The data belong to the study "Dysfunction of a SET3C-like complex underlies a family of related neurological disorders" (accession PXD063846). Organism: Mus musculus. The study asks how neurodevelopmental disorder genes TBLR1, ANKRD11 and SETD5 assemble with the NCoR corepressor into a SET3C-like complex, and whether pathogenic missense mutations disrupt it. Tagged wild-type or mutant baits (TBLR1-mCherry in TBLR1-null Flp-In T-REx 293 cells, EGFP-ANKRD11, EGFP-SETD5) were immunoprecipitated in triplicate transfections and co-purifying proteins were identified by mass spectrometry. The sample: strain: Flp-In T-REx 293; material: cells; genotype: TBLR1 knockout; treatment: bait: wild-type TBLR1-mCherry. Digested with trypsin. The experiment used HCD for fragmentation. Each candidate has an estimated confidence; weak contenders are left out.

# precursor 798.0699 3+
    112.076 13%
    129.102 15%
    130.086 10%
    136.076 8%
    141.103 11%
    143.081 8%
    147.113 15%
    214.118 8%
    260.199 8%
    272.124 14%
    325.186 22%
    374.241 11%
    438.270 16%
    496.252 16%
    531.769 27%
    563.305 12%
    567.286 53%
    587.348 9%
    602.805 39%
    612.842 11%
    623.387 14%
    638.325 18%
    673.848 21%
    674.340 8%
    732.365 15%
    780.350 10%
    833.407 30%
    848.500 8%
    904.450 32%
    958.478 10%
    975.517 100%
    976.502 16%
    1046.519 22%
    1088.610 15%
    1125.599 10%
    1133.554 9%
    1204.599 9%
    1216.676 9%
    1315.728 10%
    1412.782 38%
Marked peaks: 129.102 [y1-H2O] | 130.086 [y1-NH3] | 143.081 [internal AA] | 147.113 [y1] | 214.118 [internal AAA] | 272.124 [b2] | 496.252 [b9++] | 531.769 [b10++] | 567.286 [b11++] | 602.805 [b12++] | 638.325 [b13++] | 673.848 [b14++] | 732.365 [y7] | 833.407 [y8] | 904.450 [y9] | 1046.519 [y11] | 1133.554 [b11] | 1204.599 [b12]
Best match: (+27.99)-DKLAQQHAAAAAAAAAATNQQGSAK
Chance of being right: 35%
Alternative assignments: anything else (prob. 65%)